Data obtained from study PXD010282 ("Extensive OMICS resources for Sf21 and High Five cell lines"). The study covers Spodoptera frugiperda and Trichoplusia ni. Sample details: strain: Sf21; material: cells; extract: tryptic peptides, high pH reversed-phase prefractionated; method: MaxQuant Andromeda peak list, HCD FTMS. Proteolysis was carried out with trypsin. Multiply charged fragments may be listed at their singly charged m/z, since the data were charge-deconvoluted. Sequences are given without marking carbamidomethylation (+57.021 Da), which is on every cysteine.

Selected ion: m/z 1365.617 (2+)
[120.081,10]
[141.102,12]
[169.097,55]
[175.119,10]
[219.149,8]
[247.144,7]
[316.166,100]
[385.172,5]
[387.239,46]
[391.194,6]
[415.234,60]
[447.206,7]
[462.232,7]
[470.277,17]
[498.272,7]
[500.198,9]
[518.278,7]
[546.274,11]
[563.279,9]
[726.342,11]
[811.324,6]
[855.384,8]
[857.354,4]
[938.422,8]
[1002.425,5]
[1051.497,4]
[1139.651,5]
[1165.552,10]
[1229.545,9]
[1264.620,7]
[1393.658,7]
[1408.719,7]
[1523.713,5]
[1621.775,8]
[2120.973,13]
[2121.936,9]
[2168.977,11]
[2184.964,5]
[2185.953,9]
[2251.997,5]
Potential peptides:
1) PAFVMPTGEDVEEVNLM(+15.99)EYTASER | 99%
Modified residues: oxidation on M17
Chemical formula: C117H180N28O43S2
Calculated mass: 2729.2200 Da
Bond coverage: 12 of 23
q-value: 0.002
Precursor neutral mass: 2729.219 Da
Explained peaks:
[120.081,10] [F immonium]
[141.102,12] [a2]
[169.097,55] [b2]
[175.119,10] [y1]
[219.149,8] [int(FV-CO)]
[247.144,7] [int(FV)]
[316.166,100] [b3]
[385.172,5] [int(PTGE)]
[387.239,46] [a4]
[391.194,6] [y3]
[415.234,60] [b4]
[447.206,7] [none]
[462.232,7] [y4]
[470.277,17] [none]
[498.272,7] [none]
[500.198,9] [int(PTGED)]
[518.278,7] [a5]
[546.274,11] [b5]
[563.279,9] [y5]
[726.342,11] [y6]
[811.324,6] [none]
[855.384,8] [y7]
[857.354,4] [none]
[938.422,8] [y8-CH4SO]
[1002.425,5] [y8]
[1051.497,4] [none]
[1139.651,5] [none]
[1165.552,10] [y10-CH4SO]
[1229.545,9] [y10]
[1264.620,7] [y11-CH4SO]
[1393.658,7] [y12-CH4SO]
[1408.719,7] [none]
[1523.713,5] [none]
[1621.775,8] [y14-CH4SO]
[2120.973,13] [y19-CH4SO]
[2121.936,9] [none]
[2168.977,11] [none]
[2184.964,5] [y19]
[2185.953,9] [y19 iso1]
[2251.997,5] [b20-NH3]